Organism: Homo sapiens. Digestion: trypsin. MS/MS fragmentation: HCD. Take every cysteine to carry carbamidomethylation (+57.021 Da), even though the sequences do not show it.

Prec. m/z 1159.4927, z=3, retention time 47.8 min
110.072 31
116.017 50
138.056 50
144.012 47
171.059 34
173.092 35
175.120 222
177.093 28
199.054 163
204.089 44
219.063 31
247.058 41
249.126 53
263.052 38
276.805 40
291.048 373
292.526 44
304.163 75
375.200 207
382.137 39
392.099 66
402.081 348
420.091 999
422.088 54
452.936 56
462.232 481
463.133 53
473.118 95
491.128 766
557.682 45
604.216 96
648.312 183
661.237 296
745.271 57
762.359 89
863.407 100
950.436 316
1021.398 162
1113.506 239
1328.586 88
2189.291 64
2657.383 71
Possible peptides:
1. CMEALGMESGEIHSDQ(deam)ITASSQYSTNWSAER [0.55]
2. CMEALGMESGEIHSDQITASSQYSTNWSAER with an M+1 precursor [0.30]
The 1 Da shift has two readings: isotope or deamidation.
Protein match: Neuropilin-1 (NRP1, O14786)
Precursor neutral mass: 3475.456 Da
Identified fragments, assuming the first:
* 175.120 = y1
* 304.163 = y2
* 375.200 = y3
* 462.232 = y4
* 648.312 = y5
* 762.359 = y6
* 863.407 = y7
* 950.436 = y8
* 1113.506 = y9
* 1328.586 = y11
* 110.072 = H immonium